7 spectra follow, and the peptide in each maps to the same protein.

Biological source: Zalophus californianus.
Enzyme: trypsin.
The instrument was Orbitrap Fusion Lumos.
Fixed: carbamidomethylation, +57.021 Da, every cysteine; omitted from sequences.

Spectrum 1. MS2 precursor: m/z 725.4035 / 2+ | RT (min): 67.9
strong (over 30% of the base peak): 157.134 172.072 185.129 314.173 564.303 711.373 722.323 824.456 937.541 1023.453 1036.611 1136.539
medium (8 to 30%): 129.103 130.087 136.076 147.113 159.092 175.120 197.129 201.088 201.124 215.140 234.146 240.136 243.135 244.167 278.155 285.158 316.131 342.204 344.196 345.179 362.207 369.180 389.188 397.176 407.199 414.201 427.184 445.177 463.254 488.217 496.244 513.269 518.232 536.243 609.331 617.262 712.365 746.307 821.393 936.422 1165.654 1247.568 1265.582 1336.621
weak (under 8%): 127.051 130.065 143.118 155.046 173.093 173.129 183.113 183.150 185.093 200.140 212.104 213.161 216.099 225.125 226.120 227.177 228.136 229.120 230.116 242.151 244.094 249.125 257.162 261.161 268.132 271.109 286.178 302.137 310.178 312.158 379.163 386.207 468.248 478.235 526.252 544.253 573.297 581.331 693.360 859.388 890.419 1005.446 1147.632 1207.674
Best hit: GNLEVLLFTTQSK (near certain)
Annotated peaks:
147.113	y1
234.146	y2
362.207	y3
463.254	y4
564.303	y5
711.373	y6
824.456	y7
937.541	y8
1036.611	y9
1165.654	y10
172.072	b2
285.158	b3
414.201	b4
513.269	b5
129.103	y1-H2O
130.087	y1-NH3
344.196	y3-H2O
345.179	y3-NH3
693.360	y6-H2O
155.046	b2-NH3
268.132	b3-NH3
397.176	b4-NH3
496.244	b5-NH3
609.331	b6-NH3
257.162	a3
386.207	a4
342.204	internal LEV
478.235	internal FTTQ
Apparently also in the isolation window: LAEISDVWEEMK [z=2] - b2 185.129, y2 278.155, b3 314.173, y3 407.199, y4 536.243, y5 722.323, y6 821.393, y7 936.422, y8 1023.453, y9 1136.539, y10 1265.582, y11 1336.621

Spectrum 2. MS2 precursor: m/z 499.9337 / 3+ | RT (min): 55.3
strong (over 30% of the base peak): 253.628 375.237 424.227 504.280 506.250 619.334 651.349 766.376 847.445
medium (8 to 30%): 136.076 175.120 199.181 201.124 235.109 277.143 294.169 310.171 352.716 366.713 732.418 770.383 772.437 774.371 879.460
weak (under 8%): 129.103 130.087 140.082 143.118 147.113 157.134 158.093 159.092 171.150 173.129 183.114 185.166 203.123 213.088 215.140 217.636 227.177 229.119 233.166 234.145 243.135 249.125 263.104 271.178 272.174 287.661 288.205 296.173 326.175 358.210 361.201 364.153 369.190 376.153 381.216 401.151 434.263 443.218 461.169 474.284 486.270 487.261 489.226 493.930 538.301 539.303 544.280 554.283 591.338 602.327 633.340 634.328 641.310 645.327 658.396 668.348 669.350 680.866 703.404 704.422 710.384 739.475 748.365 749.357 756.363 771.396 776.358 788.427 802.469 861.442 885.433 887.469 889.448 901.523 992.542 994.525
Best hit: HRPDLLDFESLR (near certain)
Annotated peaks:
175.120	y1
288.205	y2
375.237	y3
504.280	y4
651.349	y5
326.175	y5(2+)
766.376	y6
879.460	y7
992.542	y8
680.866	y11(2+)
294.169	b2
506.250	b4
253.628	b4(2+)
619.334	b5
310.171	b5(2+)
732.418	b6
366.713	b6(2+)
847.445	b7
424.227	b7(2+)
158.093	y1-NH3
271.178	y2-NH3
358.210	y3-NH3
486.270	y4-H2O
633.340	y5-H2O
634.328	y5-NH3
748.365	y6-H2O
749.357	y6-NH3
277.143	b2-NH3
489.226	b4-NH3
591.338	a5
704.422	a6
493.930	precursor-H2O(3+)
173.129	internal SL-CO
183.114	internal SL-H2O
199.181	internal LL-CO
201.124	internal SL
213.088	internal PD
227.177	internal LL
229.119	internal DL
235.109	internal DF-CO
263.104	internal DF
364.153	internal FES
369.190	internal RPD
554.283	internal PDLLD

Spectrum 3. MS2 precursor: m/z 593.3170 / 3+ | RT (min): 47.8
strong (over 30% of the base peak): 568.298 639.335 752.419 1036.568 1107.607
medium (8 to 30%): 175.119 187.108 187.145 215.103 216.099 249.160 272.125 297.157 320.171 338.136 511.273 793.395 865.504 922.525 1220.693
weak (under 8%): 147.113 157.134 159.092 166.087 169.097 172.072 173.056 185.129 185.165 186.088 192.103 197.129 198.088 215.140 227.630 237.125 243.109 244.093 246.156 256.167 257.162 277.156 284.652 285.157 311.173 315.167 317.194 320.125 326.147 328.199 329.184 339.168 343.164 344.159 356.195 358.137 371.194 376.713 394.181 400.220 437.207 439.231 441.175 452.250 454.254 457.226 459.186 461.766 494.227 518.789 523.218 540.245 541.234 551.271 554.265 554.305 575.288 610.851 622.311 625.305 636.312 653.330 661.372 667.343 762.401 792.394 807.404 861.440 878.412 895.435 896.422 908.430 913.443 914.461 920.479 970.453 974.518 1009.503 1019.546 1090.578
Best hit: VDGANTLANGLIAGGHAAR (near certain)
Annotated peaks:
175.119	y1
246.156	y2
317.194	y3
454.254	y4
227.630	y4(2+)
511.273	y5
568.298	y6
284.652	y6(2+)
639.335	y7
320.171	y7(2+)
752.419	y8
376.713	y8(2+)
865.504	y9
922.525	y10
461.766	y10(2+)
1036.568	y11
518.789	y11(2+)
1107.607	y12
554.305	y12(2+)
1220.693	y13
610.851	y13(2+)
661.372	y14(2+)
215.103	b2
272.125	b3
343.164	b4
913.443	b10
551.271	y6-NH3
622.311	y7-NH3
1019.546	y11-NH3
1090.578	y12-NH3
540.245	b6-H2O
653.330	b7-H2O
895.435	b10-H2O
896.422	b10-NH3
1009.503	b11-NH3
187.108	a2
315.167	a4
157.134	internal LA-CO
172.072	internal NG
173.056	internal DG
185.129	internal LA
186.088	internal AN
187.145	internal TL-CO
197.129	internal TL-H2O
198.088	internal NT-H2O
215.140	internal TL
216.099	internal NT
243.109	internal GAN
244.093	internal DGA
285.157	internal NGL
311.173	internal NTL-H2O
329.184	internal NTL
344.159	internal GANT
356.195	internal LANG
358.137	internal DGAN
400.220	internal ANTL

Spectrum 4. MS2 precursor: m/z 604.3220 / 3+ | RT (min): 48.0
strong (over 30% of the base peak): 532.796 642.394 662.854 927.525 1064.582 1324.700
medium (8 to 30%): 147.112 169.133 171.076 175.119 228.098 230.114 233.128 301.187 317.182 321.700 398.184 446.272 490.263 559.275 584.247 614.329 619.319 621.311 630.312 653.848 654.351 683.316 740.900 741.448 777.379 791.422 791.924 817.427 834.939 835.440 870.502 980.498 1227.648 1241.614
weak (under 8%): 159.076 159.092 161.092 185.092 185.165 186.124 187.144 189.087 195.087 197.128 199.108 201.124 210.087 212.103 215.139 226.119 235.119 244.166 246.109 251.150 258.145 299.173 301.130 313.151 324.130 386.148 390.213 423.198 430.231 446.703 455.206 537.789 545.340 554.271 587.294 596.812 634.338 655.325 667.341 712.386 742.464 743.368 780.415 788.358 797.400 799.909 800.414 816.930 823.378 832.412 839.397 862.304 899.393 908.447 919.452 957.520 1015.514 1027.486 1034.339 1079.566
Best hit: AASTGVPYHGEVPVSLAR (near certain)
Annotated peaks:
175.119	y1
446.272	y4
545.340	y5
642.394	y6
321.700	y6(2+)
870.502	y8
927.525	y9
1064.582	y10
532.796	y10(2+)
1227.648	y11
614.329	y11(2+)
1324.700	y12
662.854	y12(2+)
712.386	y13(2+)
740.900	y14(2+)
791.422	y15(2+)
834.939	y16(2+)
230.114	b3
653.848	y12-H2O(2+)
212.103	b3-H2O
313.151	b4-H2O
159.076	internal AS
161.092	internal ST-CO
169.133	internal VP-CO
171.076	internal ST-H2O
189.087	internal ST
195.087	internal HG
197.128	internal VP
201.124	internal SL
228.098	internal STG-H2O
246.109	internal STG
258.145	internal TGV
301.130	internal YH
324.130	internal HGE
398.184	internal PYH
423.198	internal HGEV
455.206	internal PYHG
584.247	internal PYHGE
683.316	internal PYHGEV
654.351	y12-H2O(2+) M+1
791.924	y15(2+) M+1
835.440	y16(2+) M+1

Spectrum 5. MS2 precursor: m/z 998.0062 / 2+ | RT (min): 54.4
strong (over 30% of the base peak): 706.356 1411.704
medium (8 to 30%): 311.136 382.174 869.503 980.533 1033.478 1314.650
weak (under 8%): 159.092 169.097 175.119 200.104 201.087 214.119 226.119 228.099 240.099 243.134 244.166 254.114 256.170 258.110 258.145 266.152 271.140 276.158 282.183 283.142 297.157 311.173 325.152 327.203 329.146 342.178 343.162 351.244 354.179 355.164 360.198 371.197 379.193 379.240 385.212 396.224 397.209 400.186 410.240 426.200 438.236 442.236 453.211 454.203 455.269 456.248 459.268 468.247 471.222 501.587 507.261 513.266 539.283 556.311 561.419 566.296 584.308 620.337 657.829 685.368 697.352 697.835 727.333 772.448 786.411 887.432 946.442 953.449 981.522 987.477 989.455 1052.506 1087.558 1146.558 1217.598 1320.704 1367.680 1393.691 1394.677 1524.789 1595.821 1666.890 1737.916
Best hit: EQAAALPPALSCTPEVQGR (near certain)
Annotated peaks:
175.119	y1
360.198	y3
459.268	y4
685.368	y6
786.411	y7
946.442	y8
1033.478	y9
1146.558	y10
1217.598	y11
1314.650	y12
657.829	y12(2+)
1411.704	y13
706.356	y13(2+)
1524.789	y14
1595.821	y15
1737.916	y17
258.110	b2
329.146	b3
400.186	b4
471.222	b5
584.308	b6
442.236	y4-NH3
1393.691	y13-H2O
1394.677	y13-NH3
697.352	y13-H2O(2+)
697.835	y13-NH3(2+)
240.099	b2-H2O
311.136	b3-H2O
382.174	b4-H2O
453.211	b5-H2O
566.296	b6-H2O
556.311	a6
169.097	internal PA
200.104	internal QA
214.119	internal AAA
266.152	internal PPA
271.140	internal QAA
282.183	internal ALP
327.203	internal AAAL
342.178	internal QAAA

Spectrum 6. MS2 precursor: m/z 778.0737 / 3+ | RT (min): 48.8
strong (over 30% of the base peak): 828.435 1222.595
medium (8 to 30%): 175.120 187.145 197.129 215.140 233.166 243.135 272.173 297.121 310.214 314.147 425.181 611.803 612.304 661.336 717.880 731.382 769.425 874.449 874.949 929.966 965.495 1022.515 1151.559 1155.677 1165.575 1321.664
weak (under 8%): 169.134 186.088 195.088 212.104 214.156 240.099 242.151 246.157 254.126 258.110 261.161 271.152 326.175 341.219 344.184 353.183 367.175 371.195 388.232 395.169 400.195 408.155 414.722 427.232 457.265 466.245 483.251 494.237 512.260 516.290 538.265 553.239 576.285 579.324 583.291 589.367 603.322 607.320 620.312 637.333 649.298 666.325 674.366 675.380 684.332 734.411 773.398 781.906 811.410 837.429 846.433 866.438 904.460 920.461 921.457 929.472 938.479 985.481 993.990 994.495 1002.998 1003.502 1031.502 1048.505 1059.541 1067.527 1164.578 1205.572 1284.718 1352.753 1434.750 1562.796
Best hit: LTLEQGQQLVAEGHPGASQAAAR (near certain)
Annotated peaks:
175.120	y1
246.157	y2
388.232	y4
516.290	y5
603.322	y6
674.366	y7
731.382	y8
828.435	y9
414.722	y9(2+)
965.495	y10
483.251	y10(2+)
1022.515	y11
1151.559	y12
576.285	y12(2+)
1222.595	y13
611.803	y13(2+)
1321.664	y14
661.336	y14(2+)
1434.750	y15
717.880	y15(2+)
1562.796	y16
781.906	y16(2+)
874.449	y18(2+)
938.479	y19(2+)
1002.998	y20(2+)
1059.541	y21(2+)
215.140	b2
457.265	b4
811.410	y9-NH3
1205.572	y13-NH3
773.398	y16-NH3(2+)
837.429	y17-NH3(2+)
929.472	y19-H2O(2+)
929.966	y19-NH3(2+)
993.990	y20-H2O(2+)
994.495	y20-NH3(2+)
197.129	b2-H2O
310.214	b3-H2O
187.145	a2
186.088	internal QG
195.088	internal GH
214.156	internal QL-CO
240.099	internal EQ-H2O
242.151	internal QL
243.135	internal LE
258.110	internal EQ
314.147	internal QGQ
326.175	internal TLE-H2O
341.219	internal QLV
344.184	internal TLE
353.183	internal LEQ-H2O
371.195	internal LEQ
395.169	internal AEGH
427.232	internal GQQL
612.304	y13(2+) M+1
874.949	y18(2+) M+1
1003.502	y20(2+) M+1

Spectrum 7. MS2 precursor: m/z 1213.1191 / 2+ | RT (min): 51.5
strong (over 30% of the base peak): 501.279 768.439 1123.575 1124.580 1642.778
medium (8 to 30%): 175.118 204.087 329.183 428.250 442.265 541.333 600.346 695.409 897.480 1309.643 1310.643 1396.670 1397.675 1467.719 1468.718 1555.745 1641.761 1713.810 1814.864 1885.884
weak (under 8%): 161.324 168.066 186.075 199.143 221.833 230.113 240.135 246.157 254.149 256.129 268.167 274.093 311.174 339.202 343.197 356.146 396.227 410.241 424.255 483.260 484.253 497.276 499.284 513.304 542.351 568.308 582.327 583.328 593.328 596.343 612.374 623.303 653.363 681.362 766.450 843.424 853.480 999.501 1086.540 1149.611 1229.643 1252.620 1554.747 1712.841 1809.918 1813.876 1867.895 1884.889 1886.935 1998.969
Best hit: VVSAAIATASSASGEPEEPAVPSAAR (near certain)
Annotated peaks:
175.118	y1
246.157	y2
501.279	y5
600.346	y6
768.439	y8
897.480	y9
1123.575	y11
1252.620	y12
1309.643	y13
1396.670	y14
1467.719	y15
1554.747	y16
1641.761	y17
1813.876	y19
1884.889	y20
999.501	y21(2+)
199.143	b2
428.250	b5
541.333	b6
612.374	b7
483.260	y5-H2O
484.253	y5-NH3
582.327	y6-H2O
583.328	y6-NH3
653.363	y7-H2O
1867.895	y20-NH3
268.167	b3-H2O
339.202	b4-H2O
410.241	b5-H2O
695.409	b8-H2O
766.450	b9-H2O
853.480	b10-H2O
230.113	internal SAA
256.129	internal PSA
329.183	internal VSAA
343.197	internal SAAI
356.146	internal EPE
623.303	internal PEEPAV
1124.580	y11 M+1
1310.643	y13 M+1
1397.675	y14 M+1

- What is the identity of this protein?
  Spectrin beta chain (SPTBN2, A0A6P9EVW2).